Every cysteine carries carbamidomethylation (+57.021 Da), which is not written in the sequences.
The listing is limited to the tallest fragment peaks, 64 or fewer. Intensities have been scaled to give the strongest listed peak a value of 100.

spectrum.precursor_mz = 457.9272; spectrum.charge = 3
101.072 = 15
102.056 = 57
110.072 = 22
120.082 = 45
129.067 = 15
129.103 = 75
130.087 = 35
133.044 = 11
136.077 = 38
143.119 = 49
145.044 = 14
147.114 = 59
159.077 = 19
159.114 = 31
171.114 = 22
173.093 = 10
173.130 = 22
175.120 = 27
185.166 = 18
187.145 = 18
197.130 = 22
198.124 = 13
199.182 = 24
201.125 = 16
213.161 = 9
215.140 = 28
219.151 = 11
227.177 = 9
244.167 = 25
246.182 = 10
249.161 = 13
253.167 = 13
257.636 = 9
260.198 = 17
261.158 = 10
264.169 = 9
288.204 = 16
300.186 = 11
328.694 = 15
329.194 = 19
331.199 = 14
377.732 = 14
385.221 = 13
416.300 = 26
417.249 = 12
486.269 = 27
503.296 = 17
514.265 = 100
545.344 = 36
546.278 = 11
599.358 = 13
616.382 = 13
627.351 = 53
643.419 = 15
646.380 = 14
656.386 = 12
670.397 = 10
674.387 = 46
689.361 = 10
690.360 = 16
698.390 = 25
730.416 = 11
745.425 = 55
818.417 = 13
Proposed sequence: IRDELAEELRK (firm, 99%)
Mods: none
Elemental formula: C58H102N18O20
Precursor error: +5.8 ppm
Explained intensity: 46%
Bond coverage: 7 of 10
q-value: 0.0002
From protein: Dihydroorotate dehydrogenase (quinone), mitochondrial (URA9, Q874I4)
Protein positions: 420-430
Taxon: Candida albicans
Assigned peaks:
514.265 → b4
129.103 → y1-H2O
147.114 → y1
102.056 → immonium E
745.425 → y6
627.351 → b5
674.387 → y5
545.344 → y4
130.087 → y1-NH3
486.269 → a4
416.300 → y3
698.390 → b6
328.694 → y5-H2O^2
599.358 → a5
385.221 → b3
253.167 → b2-NH3
670.397 → a6
257.636 → b4^2
264.169 → y4-H2O^2

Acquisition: Sample origin: Candida albicans. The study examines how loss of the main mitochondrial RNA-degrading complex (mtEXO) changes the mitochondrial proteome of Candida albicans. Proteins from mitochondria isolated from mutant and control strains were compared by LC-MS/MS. Proteins were cut into peptides with trypsin. For these measurements the instrument was LTQ Orbitrap Elite and fragmentation was done by HCD.